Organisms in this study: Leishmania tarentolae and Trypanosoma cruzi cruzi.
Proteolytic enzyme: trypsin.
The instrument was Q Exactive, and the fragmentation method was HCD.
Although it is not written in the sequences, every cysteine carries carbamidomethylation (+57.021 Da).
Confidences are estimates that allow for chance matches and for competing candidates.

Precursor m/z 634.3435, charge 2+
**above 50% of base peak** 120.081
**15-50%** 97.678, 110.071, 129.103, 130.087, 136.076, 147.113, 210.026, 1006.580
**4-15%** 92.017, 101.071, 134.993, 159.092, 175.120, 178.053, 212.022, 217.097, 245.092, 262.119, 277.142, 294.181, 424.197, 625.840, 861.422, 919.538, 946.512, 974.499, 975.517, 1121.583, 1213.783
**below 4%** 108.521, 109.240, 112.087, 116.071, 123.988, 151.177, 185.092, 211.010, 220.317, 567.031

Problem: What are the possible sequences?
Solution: FNSNIRELFK
Assignment confidence: 99%

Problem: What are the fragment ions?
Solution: 147.113 y1, 294.181 y2, 919.538 y7, 1006.580 y8, 262.119 b2, 861.422 b7, 974.499 b8, 1121.583 b9, 129.103 y1-18, 130.087 y1-17, 245.092 b2-17, 946.512 a8, 625.840 precursor-17(2+), 112.087 Imm-R-17, 120.081 Imm-F

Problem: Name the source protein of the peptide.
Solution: Uncharacterized protein (LtaPh_2007100, A0A640KFB2, Leishmania tarentolae), residues 45 to 54 (shared; other genes: 3).

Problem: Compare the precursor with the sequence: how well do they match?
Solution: Expected m/z 634.3433; deviation +0.3 ppm.

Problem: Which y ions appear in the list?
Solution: y1, y2, y7 and y8.